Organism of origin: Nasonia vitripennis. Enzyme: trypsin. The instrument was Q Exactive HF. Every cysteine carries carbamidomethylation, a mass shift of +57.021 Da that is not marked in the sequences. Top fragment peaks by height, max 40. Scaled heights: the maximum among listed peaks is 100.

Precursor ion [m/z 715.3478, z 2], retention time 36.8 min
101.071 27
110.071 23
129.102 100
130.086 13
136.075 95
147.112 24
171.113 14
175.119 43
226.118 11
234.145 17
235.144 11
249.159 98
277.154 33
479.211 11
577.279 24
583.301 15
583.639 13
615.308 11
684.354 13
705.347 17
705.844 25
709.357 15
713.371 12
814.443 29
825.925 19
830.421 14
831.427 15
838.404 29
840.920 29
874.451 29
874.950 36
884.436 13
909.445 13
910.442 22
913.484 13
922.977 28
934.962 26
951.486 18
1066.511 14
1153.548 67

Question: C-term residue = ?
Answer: Residue: arginine (R).

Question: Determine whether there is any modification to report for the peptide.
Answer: Modifications to report: none.

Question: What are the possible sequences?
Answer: YLSDIEENYKR
How sure: 90%
Not ruled out: -

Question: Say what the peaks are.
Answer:
136.075: immonium Y
175.119: y1
249.159: a2
277.154: b2
479.211: b4
577.279: y9 2+
709.357: y5
838.404: y6
951.486: y7
1066.511: y8
1153.548: y9

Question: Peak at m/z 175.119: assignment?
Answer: m/z 175.119: y1, the last residue (R), charge 1+.

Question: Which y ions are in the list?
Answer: y1, y5, y6, y7, y8 and y9.